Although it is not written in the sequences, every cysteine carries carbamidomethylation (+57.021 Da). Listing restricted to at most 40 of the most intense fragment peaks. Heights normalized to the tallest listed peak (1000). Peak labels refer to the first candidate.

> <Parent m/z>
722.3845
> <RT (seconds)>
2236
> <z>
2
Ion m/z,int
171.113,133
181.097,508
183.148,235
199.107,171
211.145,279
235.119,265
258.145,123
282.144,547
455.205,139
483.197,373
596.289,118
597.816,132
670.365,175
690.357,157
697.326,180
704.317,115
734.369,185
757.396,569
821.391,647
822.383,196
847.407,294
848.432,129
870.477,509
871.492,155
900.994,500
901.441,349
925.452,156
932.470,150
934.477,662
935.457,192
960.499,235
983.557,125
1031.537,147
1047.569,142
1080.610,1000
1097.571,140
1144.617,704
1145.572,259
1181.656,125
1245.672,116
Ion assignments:
734.37 → y7+
821.39 → y8+
934.48 → y9+
1047.57 → y10+
1144.62 → y11+
1245.67 → y12+
199.11 → b2+
670.37 → y7-CH4SO+
757.40 → y8-CH4SO+
870.48 → y9-CH4SO+
181.10 → b2-H2O+
282.14 → b3-H2O+
171.11 → a2+
258.15 → internal ISG
Leading candidate: PTTPIISGGM(ox)NALR
Match confidence: high, 90%
Theoretical neutral mass: 1442.7551 Da; Precursor error: -0.5 ppm; Cleavages seen: 6 of 13; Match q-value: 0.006; Observed mass: 1442.754 Da; Order not shown by the fragments: P1-T2, G8-R14

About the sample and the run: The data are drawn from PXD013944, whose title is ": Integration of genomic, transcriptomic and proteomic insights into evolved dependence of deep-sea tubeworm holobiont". Conditions of this sample: organism: Paraescarpia echinospica with endosymbiont; material: trophosome; setting: deep-sea cold seep. Protein cleavage by trypsin. Acquisition instrument: LTQ Orbitrap.